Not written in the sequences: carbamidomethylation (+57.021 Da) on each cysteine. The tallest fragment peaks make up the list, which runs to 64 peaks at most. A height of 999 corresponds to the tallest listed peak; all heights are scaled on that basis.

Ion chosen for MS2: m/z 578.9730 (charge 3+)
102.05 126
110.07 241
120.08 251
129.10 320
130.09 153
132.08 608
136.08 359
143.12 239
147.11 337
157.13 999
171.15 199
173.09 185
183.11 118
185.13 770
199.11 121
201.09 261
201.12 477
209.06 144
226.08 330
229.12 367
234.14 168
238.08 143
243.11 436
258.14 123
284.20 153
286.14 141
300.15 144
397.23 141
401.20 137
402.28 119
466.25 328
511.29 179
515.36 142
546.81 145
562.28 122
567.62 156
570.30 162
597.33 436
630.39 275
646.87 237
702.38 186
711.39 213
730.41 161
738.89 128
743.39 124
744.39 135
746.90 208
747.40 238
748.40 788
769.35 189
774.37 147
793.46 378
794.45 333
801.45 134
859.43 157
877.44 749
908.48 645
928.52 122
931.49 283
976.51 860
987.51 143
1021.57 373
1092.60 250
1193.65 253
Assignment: NQAEVTALDYDIVRK
Assignment confidence: high
Modifications: none | Bonds covered: 12 of 14 | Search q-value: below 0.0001 | Neutral mass: 1733.897 Da | Order taken from the database: N1-Q2, V13-R14
Peak identities:
immonium E: 102.05
y1-H2O: 129.10
y1-NH3: 130.09
immonium Y: 136.08
y1: 147.11
b2-NH3: 226.08
b2: 243.11
internal AEV: 300.15
y6²⁺: 397.23
internal AEVT: 401.20
y3: 402.28
y8²⁺: 511.29
y4: 515.36
y9²⁺: 546.81
y10²⁺: 597.33
y5: 630.39
y11²⁺: 646.87
y12-H2O²⁺: 702.38
y12²⁺: 711.39
y13²⁺: 746.90
y13²⁺ M+1: 747.40
y6: 793.46
y7: 908.48
y8: 1021.57
y9: 1092.60
y10: 1193.65

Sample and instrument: Digestion enzyme: trypsin. These are HCD spectra acquired on Orbitrap Exploris 480.